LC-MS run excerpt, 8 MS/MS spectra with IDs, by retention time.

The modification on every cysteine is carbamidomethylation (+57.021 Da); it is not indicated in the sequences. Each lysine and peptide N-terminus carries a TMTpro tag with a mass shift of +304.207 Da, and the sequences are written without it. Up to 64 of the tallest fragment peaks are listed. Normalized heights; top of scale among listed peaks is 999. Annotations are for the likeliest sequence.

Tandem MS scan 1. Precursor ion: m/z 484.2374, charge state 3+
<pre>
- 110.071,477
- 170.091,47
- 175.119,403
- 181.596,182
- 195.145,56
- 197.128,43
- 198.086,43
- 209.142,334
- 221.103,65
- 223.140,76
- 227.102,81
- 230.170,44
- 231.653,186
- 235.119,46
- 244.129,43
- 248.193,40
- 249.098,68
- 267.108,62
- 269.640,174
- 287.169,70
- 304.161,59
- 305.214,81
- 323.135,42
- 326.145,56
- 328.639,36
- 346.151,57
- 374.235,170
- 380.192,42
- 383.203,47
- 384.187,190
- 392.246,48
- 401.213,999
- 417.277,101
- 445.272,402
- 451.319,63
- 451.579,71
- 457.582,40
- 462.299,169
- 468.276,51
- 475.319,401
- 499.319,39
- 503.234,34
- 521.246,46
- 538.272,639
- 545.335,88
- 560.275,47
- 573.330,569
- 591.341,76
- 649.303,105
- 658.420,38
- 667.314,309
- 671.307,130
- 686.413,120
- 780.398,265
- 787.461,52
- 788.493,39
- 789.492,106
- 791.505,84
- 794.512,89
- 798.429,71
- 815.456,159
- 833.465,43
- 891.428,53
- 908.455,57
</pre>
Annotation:
- y1 +R, 175.119
- y2 +E, 304.161
- y3 +P, 401.213
- y4 +H, 538.272
- y4^2, 269.640
- y5 +E, 667.314
- y6 +L, 780.398
- y7 +Q, 908.455
- b3 +S(+79.97)AQ, 671.307
- y3-H2O, 383.203
- y3-NH3, 384.187
- y4-NH3, 521.246
- y5-H2O, 649.303
- y7-NH3, 891.428
- b2-H3PO4, 445.272
- b3-H3PO4, 573.330
- b4-H3PO4, 686.413
- b5-H3PO4, 815.456
- parent-H3PO4^3, 451.579
- int PE, 227.102
- int HP, 235.119
- int EH-H2O, 249.098
- int EH, 267.108
- int LEH, 380.192
- immonium H, 110.071
- tag ion, 305.214
Assignment: S(+79.97)AQLEHPER (confident, 99%)

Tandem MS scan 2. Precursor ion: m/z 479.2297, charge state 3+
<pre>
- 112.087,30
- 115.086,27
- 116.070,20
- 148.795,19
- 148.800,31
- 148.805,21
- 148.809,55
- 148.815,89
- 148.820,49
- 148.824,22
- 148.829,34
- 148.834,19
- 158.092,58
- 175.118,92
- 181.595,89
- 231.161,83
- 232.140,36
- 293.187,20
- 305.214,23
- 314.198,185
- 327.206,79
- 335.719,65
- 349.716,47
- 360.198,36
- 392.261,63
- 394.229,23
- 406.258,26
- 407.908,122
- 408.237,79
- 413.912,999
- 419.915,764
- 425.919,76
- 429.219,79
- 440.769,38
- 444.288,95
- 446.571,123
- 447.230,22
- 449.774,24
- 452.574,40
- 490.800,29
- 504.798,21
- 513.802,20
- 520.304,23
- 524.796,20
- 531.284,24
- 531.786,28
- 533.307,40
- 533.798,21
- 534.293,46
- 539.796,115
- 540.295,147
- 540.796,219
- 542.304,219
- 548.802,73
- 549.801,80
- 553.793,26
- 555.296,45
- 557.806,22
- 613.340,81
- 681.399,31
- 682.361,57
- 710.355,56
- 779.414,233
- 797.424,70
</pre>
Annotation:
- y1 +R, 175.118
- y2 +G, 232.140
- y3 +Q, 360.198
- b1^2 +R, 231.161
- y1-NH3, 158.092
- y4-H3PO4, 429.219
- y5-H3PO4, 542.304
- y6-H3PO4, 613.340
- b3-H3PO4^2, 314.198
- b4-H3PO4^2, 349.716
- b5-H3PO4^2, 406.258
- b7-H3PO4^2, 553.793
- parent-H3PO4^3, 446.571
- immonium R-NH3, 112.087
- tag ion, 305.214
Assignment: RPS(+79.97)ALS(+79.97)QGR (confident, 99%)

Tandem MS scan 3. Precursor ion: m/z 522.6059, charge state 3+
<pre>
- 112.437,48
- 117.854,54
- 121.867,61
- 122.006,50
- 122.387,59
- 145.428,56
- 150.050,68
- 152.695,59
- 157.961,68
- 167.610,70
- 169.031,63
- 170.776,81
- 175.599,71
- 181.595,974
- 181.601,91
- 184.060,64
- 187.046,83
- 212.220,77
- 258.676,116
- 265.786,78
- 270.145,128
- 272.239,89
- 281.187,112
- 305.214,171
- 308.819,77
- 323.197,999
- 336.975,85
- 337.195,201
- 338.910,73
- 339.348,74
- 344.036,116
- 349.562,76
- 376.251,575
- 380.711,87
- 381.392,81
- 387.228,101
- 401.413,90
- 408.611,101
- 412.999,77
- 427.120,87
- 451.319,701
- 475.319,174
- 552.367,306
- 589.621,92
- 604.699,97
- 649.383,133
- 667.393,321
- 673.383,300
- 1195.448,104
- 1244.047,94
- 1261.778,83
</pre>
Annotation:
- y1 +K, 451.319
- y2 +T, 552.367
- y3 +D, 667.393
- b1 +A, 376.251
- b2 +V, 475.319
- y3-H2O, 649.383
- b4-H3PO4, 673.383
- tag ion, 305.214
Assignment: AVS(+79.97)EQDTK (confident, 99%)

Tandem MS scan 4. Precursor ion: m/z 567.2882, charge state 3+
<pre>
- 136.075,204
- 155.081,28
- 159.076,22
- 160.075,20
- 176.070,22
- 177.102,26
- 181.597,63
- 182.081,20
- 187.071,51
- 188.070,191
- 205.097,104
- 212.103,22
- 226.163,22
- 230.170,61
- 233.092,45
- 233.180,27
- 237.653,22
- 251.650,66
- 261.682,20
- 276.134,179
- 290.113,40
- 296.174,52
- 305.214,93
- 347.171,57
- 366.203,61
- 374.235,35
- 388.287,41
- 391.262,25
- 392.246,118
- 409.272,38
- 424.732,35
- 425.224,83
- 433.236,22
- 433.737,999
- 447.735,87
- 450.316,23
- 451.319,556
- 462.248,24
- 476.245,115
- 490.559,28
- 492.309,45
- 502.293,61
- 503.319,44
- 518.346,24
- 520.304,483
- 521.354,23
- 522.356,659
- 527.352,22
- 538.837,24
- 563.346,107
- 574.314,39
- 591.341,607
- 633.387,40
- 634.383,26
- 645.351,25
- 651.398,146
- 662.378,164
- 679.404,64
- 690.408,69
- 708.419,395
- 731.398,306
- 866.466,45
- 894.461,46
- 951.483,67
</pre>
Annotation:
- y1 +K, 451.319
- y1^2, 226.163
- y2 +A, 522.356
- y2^2, 261.682
- y3 +E, 651.398
- y4 +G, 708.419
- b1 +S, 392.246
- b2 +Q, 520.304
- b3 +A, 591.341
- b4 +A, 662.378
- y3-H2O, 633.387
- y4-H2O, 690.408
- b2-H2O, 502.293
- b3-NH3, 574.314
- b4-NH3, 645.351
- b5-H3PO4, 731.398
- b6-H3PO4, 894.461
- b7-H3PO4, 951.483
- a2, 492.309
- a3, 563.346
- a4, 634.383
- int GE-CO, 159.076
- int GE, 187.071
- immonium Y, 136.075
- tag ion, 305.214
Assignment: SQAAS(+79.97)YGEAK (confident, 99%)

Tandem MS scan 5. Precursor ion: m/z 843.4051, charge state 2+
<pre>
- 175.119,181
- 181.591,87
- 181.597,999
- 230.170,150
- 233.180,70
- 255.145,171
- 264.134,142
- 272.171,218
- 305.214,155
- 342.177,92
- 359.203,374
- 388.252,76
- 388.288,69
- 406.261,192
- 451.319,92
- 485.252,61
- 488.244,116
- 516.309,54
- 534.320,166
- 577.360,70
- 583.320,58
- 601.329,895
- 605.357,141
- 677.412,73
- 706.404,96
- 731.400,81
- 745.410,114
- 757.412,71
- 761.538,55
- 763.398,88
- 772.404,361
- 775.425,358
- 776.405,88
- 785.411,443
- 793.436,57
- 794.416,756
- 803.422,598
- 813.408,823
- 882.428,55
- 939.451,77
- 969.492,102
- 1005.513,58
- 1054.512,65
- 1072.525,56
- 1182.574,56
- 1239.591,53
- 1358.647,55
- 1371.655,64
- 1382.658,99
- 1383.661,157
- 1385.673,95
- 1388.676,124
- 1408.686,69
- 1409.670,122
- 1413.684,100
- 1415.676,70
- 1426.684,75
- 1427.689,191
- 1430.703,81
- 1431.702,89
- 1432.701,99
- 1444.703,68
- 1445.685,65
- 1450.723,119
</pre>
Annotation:
- y1 +R, 175.119
- y2 +P, 272.171
- y3 +S, 359.203
- y4 +E, 488.244
- y5 +L, 601.329
- y7 +PD, 813.408
- b1 +T, 406.261
- b2 +Q, 534.320
- b3 +A, 605.357
- b4 +T, 706.404
- y2-NH3, 255.145
- y3-NH3, 342.177
- y5-H2O, 583.320
- y8-H3PO4, 882.428
- y10-H3PO4, 1054.512
- y11-H3PO4, 1182.574
- b2-H2O, 516.309
- b5-H3PO4, 775.425
- a3, 577.360
- parent-H3PO4^2, 794.416
- tag ion, 305.214
Assignment: TQATS(+79.97)PDLESPR (confident, 99%)

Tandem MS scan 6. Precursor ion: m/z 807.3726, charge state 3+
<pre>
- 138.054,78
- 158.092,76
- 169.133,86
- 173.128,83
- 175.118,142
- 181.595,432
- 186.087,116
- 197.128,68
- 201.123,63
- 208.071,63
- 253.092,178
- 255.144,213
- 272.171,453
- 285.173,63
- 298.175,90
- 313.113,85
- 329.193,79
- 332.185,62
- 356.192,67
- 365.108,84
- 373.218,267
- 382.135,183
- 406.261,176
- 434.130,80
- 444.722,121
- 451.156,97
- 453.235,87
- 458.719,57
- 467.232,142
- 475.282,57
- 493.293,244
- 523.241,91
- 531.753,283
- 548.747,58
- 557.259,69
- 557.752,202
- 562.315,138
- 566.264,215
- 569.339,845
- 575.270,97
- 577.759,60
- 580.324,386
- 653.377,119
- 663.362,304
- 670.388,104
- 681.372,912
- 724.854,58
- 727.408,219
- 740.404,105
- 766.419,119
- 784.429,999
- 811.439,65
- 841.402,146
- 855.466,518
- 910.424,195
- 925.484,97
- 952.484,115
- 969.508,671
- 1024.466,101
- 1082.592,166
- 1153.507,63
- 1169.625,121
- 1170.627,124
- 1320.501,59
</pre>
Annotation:
- y1 +R, 175.118
- y2 +P, 272.171
- y3 +T, 373.218
- y5 +PV, 569.339
- y5^2, 285.173
- y6 +T, 670.388
- y7 +G, 727.408
- y8 +G, 784.429
- y9 +A, 855.466
- y10 +N, 969.508
- y11 +L, 1082.592
- y12 +S, 1169.625
- b1 +T, 406.261
- b2 +S, 493.293
- b3 +S, 580.324
- b4 +T, 681.372
- b5 +C, 841.402
- y1-NH3, 158.092
- y2-NH3, 255.144
- y3-NH3, 356.192
- y8-H2O, 766.419
- y10-NH3, 952.484
- b2-H2O, 475.282
- b3-H2O, 562.315
- b4-H2O, 663.362
- b6-H3PO4, 910.424
- b7-H3PO4, 1024.466
- b8-H3PO4, 1153.507
- b9-H2O, 1320.501
- a4, 653.377
- int PV-CO, 169.133
- int SL-CO, 173.128
- int NA, 186.087
- int PV, 197.128
- int SL, 201.123
- int TPV, 298.175
- y12 iso1, 1170.627
Assignment: TSSTCS(+79.97)NESLNAGGTPVTPR (confident, 98%)

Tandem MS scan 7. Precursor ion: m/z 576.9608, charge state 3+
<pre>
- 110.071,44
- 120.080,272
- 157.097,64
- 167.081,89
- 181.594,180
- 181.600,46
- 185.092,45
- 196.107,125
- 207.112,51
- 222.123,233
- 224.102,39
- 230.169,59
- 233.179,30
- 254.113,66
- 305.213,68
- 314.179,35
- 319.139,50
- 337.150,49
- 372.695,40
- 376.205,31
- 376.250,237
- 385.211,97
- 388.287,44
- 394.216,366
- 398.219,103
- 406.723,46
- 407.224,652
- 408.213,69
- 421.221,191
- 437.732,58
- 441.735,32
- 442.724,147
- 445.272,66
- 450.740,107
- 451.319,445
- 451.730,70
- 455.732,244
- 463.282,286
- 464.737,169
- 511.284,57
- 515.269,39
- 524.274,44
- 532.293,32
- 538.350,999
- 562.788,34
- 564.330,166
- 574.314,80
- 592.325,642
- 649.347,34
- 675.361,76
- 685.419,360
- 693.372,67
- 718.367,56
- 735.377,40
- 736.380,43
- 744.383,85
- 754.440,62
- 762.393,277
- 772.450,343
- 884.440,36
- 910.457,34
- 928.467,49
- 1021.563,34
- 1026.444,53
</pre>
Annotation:
- y1 +K, 451.319
- y2 +S, 538.350
- y3 +F, 685.419
- y4 +S, 772.450
- b1 +A, 376.250
- b2 +S, 463.282
- b3 +E, 592.325
- b4 +T, 693.372
- y4-H2O, 754.440
- b2-H2O, 445.272
- b3-H2O, 574.314
- b4-H2O, 675.361
- b5-H3PO4, 762.393
- b7-H2O, 1026.444
- a3, 564.330
- int PS-CO, 157.097
- int PS-H2O, 167.081
- int PS, 185.092
- immonium F, 120.080
- tag ion, 305.213
Assignment: ASETS(+79.97)PSFSK (confident, 99%)

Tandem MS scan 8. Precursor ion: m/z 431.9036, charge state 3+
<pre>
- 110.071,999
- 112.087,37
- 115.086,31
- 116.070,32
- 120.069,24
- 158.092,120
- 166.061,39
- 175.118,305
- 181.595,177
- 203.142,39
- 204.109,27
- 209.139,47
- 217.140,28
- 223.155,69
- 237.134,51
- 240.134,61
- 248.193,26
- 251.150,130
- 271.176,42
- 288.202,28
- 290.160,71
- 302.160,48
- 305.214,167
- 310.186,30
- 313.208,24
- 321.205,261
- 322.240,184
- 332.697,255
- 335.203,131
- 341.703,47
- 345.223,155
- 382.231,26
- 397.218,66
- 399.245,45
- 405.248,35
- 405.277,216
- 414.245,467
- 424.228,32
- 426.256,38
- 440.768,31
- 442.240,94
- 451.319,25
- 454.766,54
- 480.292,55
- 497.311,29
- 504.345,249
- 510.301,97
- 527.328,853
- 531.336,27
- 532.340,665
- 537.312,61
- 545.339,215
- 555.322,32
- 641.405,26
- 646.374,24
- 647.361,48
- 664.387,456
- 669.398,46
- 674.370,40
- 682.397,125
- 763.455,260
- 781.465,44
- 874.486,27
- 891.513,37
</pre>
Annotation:
- y1 +R, 175.118
- y2 +I, 288.202
- y3 +G, 345.223
- b2 +QV, 532.340
- b3 +H, 669.398
- b3^2, 335.203
- y1-NH3, 158.092
- y2-NH3, 271.176
- y4-H3PO4, 414.245
- y5-H3PO4, 527.328
- y6-H3PO4, 664.387
- y6-H3PO4^2, 332.697
- y7-H3PO4, 763.455
- y7-H3PO4^2, 382.231
- b5-H3PO4^2, 426.256
- b6-H3PO4^2, 454.766
- a1, 405.277
- a2, 504.345
- a3, 641.405
- parent-H3PO4^3, 399.245
- int VH-CO, 209.139
- int HI-CO, 223.155
- int VH, 237.134
- int HI, 251.150
- immonium H, 110.071
- immonium R-NH3, 112.087
- tag ion, 305.214
Assignment: QVHIS(+79.97)GIR (confident, 99%)

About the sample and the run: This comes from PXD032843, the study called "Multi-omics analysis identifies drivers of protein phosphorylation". Species sampled: Mus musculus. The sample: strain: Collaborative Cross strains (mixed in multiplex); material: heart; treatment: fasted 6 hours; extract: Fe-NTA phosphopeptide enrichment; multiplexed samples: male and female mice of 58 Collaborative Cross strains plus pooled reference. Digestion of the proteins employed trypsin. Note that fragmentation was by HCD.